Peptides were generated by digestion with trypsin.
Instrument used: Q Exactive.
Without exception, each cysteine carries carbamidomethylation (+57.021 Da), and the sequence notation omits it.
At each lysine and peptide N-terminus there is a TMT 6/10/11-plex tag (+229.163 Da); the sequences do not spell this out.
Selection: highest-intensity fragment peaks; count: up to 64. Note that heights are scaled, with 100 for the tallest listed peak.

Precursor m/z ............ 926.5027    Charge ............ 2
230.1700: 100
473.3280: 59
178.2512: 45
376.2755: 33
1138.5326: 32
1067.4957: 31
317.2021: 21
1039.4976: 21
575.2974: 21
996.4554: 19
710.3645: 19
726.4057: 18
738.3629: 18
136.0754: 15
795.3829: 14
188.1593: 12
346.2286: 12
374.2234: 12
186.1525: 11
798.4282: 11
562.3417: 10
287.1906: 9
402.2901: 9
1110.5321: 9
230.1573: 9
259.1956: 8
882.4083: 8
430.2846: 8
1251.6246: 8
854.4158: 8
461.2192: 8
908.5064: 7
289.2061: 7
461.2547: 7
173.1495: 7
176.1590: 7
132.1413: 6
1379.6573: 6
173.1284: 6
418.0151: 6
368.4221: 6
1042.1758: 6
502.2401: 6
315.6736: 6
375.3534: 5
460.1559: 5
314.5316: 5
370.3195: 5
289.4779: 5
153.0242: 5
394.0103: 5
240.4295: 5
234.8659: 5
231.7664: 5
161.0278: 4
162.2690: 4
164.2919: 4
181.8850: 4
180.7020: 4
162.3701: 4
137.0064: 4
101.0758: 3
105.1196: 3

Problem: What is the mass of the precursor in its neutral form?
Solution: Mass (neutral) 1850.991 Da, computed as (m/z − 1.00728) × 2.

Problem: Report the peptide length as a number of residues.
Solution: Residue count: 16.

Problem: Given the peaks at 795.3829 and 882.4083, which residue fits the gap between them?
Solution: Difference 87.0254, in line with serine (S) (residue mass 87.0320).

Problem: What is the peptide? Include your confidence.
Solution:
1. GSSGGYGSGGAALQPK: high, 99%

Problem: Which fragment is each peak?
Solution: 376.2755 is y1 | 473.3280 is y2 | 287.1906 is b1 | 374.2234 is b2 | 461.2547 is b3 | 575.2974 is b5 | 738.3629 is b6 | 795.3829 is b7 | 882.4083 is b8 | 996.4554 is b10 | 1067.4957 is b11 | 1138.5326 is b12 | 1251.6246 is b13 | 259.1956 is a1 | 346.2286 is a2 | 710.3645 is a6 | 854.4158 is a8 | 1039.4976 is a11 | 1110.5321 is a12 | 136.0754 is imm Y | 230.1700 is whole tag

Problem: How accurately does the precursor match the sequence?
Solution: Expected m/z 926.5019; deviation +0.9 ppm.

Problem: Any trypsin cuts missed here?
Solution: No.